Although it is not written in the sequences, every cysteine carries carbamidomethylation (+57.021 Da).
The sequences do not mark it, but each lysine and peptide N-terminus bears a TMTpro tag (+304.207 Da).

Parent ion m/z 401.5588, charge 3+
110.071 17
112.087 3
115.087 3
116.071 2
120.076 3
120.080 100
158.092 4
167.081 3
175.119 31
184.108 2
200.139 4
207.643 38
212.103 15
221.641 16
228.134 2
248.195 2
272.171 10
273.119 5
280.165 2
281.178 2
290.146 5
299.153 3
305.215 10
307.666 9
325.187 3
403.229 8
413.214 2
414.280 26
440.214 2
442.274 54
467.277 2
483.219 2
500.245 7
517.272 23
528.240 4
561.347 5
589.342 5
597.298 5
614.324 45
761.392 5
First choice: HFPNIDR (99%)
Molecular formula: C48[13C]7H84N14[15N]2O14
Calculated mass: 1201.6528 Da
Precursor mass error: +1.4 ppm
Explained intensity: 85%
Precursor neutral mass: 1201.655 Da
What each peak is: y1 (175.119), y2 (290.146), y3 (403.229), y4 (517.272), y5 (614.324), y5^2+ (307.666), y6 (761.392), b1 (442.274), b1^2+ (221.641), b2 (589.342), y1-NH3 (158.092), y2-NH3 (273.119), y4-NH3 (500.245), y5-NH3 (597.298), y5-NH3^2+ (299.153), a1 (414.280), a2 (561.347), PN-CO internal (184.108), NI-CO internal (200.139), PN internal (212.103), NI internal (228.134), PNI internal (325.187), PNID internal (440.214), Imm-H (110.071), Imm-R-NH3 (112.087), Imm-F (120.080), intact tag (305.215)

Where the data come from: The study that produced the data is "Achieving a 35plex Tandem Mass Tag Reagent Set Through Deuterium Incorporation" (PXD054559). The sample under study is from Homo sapiens. Sample conditions: material: cells. The peptides result from digestion with trypsin. Fragmented using HCD.